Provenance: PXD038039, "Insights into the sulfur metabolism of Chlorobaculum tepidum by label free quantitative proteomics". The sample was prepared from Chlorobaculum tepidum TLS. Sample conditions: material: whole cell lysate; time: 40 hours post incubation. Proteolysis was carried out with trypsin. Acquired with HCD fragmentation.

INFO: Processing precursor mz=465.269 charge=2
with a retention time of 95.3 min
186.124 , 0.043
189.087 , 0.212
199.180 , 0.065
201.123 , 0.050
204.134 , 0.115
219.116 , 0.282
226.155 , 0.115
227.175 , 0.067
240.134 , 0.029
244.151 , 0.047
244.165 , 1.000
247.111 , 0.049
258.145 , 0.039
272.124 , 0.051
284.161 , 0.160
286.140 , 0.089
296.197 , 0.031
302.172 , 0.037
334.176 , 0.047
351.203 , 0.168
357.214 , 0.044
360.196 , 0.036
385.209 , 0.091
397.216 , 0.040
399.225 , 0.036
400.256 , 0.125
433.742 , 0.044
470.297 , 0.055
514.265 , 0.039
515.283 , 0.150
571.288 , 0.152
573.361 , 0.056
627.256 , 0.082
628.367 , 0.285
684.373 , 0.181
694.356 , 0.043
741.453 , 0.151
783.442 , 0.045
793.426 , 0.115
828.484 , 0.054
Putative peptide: TSLLDGVPK
Chance of being right: 99%
Could also be: nothing close
Explained intensity: 61%; Protein: Nucleoside triphosphate pyrophosphohydrolase (mazG, Q8KAR9); Position in protein: 146-154; Precursor neutral mass: 928.523 Da
Peak identities: {"b2": 189.087, "internal LL-CO": 199.180, "internal SL": 201.123, "y2-H2O": 226.155, "internal LL": 227.175, "y2": 244.165, "y5++": 258.145, "internal DGV": 272.124, "b3-H2O": 284.161, "internal LDG": 286.140, "b3": 302.172, "internal LDGV": 385.209, "internal LLDG": 399.225, "y4": 400.256, "y5": 515.283, "y6": 628.367, "y7": 741.453, "y8": 828.484}
Probably mixed in: M[Oxidation]VLGYFGK [z=2] - y2 204.134, b2 247.111, y3 351.203, b3 360.196, y4 514.265, y5 571.288, y6 684.373, y7 783.442